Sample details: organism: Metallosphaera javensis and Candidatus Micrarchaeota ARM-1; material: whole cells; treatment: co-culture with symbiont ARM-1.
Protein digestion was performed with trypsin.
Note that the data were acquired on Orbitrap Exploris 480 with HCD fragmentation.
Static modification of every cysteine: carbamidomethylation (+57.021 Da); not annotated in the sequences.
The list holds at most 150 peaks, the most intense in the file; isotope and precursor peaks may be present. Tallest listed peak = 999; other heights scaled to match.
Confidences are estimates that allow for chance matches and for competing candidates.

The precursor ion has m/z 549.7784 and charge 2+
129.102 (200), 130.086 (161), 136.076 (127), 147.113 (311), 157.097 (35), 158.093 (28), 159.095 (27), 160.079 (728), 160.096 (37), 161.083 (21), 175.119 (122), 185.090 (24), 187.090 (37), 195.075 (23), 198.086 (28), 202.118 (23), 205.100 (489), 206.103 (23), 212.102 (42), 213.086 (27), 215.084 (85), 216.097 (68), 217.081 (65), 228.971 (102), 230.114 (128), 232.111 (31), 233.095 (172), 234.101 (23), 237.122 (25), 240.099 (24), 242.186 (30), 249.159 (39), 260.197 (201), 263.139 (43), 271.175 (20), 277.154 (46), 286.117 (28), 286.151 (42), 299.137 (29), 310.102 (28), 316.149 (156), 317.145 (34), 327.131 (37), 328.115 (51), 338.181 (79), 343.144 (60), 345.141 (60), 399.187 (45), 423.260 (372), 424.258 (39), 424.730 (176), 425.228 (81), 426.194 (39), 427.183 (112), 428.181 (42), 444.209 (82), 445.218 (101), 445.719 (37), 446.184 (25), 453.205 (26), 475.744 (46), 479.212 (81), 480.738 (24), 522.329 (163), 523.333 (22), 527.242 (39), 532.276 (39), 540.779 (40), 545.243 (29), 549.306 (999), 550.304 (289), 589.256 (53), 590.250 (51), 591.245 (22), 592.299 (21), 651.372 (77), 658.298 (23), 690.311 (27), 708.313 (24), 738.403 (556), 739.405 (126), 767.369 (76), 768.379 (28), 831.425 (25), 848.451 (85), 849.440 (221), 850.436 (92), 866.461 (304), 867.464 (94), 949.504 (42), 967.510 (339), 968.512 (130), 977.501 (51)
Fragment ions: y1 +K 147.113, y2 +L 260.197, y3 +Y 423.260, y4 +V 522.329, y5 +E 651.372, y6 +S 738.403, y7 +Q 866.461, y8 +T 967.510, b2 +MT 233.095, y1-H2O 129.102, y1-NH3 130.086, y2-H2O 242.186, y7-H2O 848.451, y7-NH3 849.440, y7-H2O²⁺ 424.730, y8-H2O 949.504, y8-NH3²⁺ 475.744, b2-H2O 215.084, b3-H2O 343.144, a2 205.100, parent-H2O²⁺ 540.779, internal QS-H2O 198.086, internal TQ-CO 202.118, internal TQ-H2O 212.102, internal QS 216.097, internal SE 217.081, internal TQ 230.114, internal YL-CO 249.159, internal VY 263.139, internal YL 277.154, internal TQS-H2O 299.137, internal SEV 316.149, internal TQS 317.145, internal QSE-H2O 327.131, internal QSE 345.141, internal QSEV 444.209, internal SEVY 479.212, imm(Y) 136.076, a2 M+1 206.103, b2 M+1 234.101, y7-H2O²⁺ M+1 425.228, y4 M+1 523.333, y6 M+1 739.405, y7 M+1 867.464, y8 M+1 968.512
Shortlist:
1) MTQSEVYLK (confidence 0.99)
Modified residues: none | Formula: C48H79N11O16S | Calculated mass: 1097.5427 Da | Precursor error: -0.4 ppm | Bonds covered: 8 of 8 | Neutral mass: 1097.542 Da | Order taken from the database: none